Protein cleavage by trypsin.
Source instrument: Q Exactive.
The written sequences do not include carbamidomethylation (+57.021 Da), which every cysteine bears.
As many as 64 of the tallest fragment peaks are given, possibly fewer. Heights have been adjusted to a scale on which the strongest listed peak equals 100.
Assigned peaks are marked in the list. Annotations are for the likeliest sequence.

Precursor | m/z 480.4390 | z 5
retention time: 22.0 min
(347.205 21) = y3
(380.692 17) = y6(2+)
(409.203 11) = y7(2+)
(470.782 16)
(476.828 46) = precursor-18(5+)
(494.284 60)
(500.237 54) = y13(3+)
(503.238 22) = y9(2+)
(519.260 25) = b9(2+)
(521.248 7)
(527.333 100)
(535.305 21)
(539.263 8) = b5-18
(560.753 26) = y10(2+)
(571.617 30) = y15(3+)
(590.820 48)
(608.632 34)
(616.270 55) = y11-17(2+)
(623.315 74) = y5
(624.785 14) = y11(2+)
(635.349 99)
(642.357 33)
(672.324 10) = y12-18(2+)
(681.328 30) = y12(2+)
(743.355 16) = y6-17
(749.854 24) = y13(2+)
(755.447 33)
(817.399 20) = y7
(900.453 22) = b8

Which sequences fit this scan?
HKGSFETIHIQDSTGHEFATR (secure, 99%)